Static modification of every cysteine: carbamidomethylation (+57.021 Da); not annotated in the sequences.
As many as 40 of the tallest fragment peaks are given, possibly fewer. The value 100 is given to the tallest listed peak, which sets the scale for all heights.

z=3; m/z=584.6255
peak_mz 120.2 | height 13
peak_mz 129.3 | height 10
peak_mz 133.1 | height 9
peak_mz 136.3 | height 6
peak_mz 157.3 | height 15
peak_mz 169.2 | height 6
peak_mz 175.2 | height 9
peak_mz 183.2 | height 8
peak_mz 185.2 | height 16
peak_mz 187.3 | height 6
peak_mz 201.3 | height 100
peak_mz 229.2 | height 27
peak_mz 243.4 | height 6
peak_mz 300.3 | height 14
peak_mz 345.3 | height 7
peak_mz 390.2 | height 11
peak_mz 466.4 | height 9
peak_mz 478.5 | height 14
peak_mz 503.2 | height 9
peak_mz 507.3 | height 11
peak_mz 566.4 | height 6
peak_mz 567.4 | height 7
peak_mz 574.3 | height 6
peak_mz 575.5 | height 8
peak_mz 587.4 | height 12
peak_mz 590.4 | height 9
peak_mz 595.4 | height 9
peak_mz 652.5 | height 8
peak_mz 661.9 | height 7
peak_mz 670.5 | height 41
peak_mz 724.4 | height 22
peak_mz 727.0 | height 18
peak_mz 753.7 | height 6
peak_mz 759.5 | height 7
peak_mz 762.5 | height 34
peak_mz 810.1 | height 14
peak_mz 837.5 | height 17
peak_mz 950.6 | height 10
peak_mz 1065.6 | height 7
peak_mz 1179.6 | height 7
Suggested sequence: DIALCNDLIEEYRK
P(correct): 99%
PTMs: only the fixed ones
Matched intensity: 61%
Bond coverage: 10 of 13
Species: Salmonella phage
Residues whose order the peaks leave open: D1-I2, Y12-K14
Explained peaks: imm. Y 136.3 | a2 201.3 | b2 229.2 | b3 300.3 | y3 466.4 | y9++ 590.4 | y4 595.4 | y10++ 670.5 | y5 724.4 | y11++ 727.0 | y12++ 762.5 | y13-H2O++ 810.1 | y6 837.5 | y7 950.6 | y8 1065.6 | y9 1179.6

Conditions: The sample under study is from Salmonella phage SPN3US. Digestion was done with trypsin. Source instrument: Orbitrap Fusion Lumos. Fragment tolerance: 0.5 m/z.